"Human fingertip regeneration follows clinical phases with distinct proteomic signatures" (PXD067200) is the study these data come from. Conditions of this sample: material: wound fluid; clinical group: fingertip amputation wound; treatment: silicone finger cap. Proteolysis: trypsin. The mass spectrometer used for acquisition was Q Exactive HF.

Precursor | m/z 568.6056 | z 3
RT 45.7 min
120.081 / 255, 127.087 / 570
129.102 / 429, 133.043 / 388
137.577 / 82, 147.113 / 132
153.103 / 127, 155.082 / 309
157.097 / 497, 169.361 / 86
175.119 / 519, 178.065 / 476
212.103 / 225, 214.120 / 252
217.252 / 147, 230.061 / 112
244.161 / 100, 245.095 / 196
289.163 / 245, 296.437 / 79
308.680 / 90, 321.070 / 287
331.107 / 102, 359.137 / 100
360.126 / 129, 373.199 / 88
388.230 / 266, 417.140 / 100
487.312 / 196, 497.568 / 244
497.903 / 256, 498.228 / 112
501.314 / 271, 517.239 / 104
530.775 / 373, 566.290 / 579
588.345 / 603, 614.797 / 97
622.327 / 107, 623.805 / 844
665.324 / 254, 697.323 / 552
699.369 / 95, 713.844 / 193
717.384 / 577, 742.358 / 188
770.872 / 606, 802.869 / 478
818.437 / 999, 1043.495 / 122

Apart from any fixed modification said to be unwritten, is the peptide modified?
Yes, this peptide has oxidation on M5.

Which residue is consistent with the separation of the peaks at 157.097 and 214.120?
Delta = 57.023; match: glycine (G) (residue mass 57.021).

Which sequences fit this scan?
VGGPM[Oxidation]DASVEEEGVRR
Confidence: 0.99
Competing matches: -

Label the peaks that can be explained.
129.102: a2 | 157.097: b2 | 175.119: y1 | 212.103: int. GGP | 214.120: b3 | 244.161: y4++ | 308.680: y5++ | 359.137: int. GGPM[Oxidation] | 373.199: y6++ | 487.312: y4 | 497.568: y13+++ | 497.903: y13+++ isotope | 530.775: y9++ | 566.290: y10++ | 614.797: y11-H2O++ | 623.805: y11++ | 665.324: y12-CH4SO++ | 697.323: y12++ | 770.872: y15-CH4SO++ | 802.869: y15++